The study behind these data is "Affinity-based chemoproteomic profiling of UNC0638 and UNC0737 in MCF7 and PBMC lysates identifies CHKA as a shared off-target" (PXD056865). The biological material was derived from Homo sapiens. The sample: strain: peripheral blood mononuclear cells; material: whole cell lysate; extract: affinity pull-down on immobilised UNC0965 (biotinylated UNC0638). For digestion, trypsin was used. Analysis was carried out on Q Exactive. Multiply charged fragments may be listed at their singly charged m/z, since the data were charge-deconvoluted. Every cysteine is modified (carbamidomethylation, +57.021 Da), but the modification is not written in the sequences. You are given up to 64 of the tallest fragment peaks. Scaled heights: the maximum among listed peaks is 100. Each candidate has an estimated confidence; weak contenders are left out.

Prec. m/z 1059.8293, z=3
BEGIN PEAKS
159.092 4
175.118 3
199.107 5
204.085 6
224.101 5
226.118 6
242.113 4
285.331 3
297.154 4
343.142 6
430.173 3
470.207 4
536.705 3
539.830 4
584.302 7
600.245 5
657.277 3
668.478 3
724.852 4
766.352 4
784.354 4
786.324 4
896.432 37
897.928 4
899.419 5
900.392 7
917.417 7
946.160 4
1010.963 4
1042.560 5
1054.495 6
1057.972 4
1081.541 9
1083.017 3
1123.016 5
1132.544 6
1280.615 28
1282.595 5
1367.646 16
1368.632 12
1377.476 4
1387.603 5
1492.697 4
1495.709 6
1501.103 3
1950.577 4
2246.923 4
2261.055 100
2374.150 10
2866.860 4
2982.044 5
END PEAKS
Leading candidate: TPMNSSWLPGSPMPQAQSPEEGQRPPAGDK
Confidence: 90%
Mods: none
Calculated monoisotopic mass: 3176.4655 Da
Matched intensity: 66%
Bond coverage: 8 of 29
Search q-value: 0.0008
Taxon: Homo sapiens
Measured neutral mass: 3176.466 Da
Order not shown by the fragments: T1-P2, M3-W7, P9-M13, P14-A16, P19-R24, P25-K30
What each peak is: {"imm W": 159.092, "b2": 199.107, "int PGS-18": 224.101, "int PQ": 226.118, "int PGS": 242.113, "int PQA": 297.154, "int PMN": 343.142, "int PMNS": 430.173, "int PGSPM": 470.207, "y6": 584.302, "b6-18": 600.245, "b7-18": 786.324, "y17^2+": 896.432, "b8-17": 900.392, "b8": 917.417, "y12": 1280.615, "y13": 1367.646, "y14": 1495.709, "y22": 2261.055, "y23": 2374.150}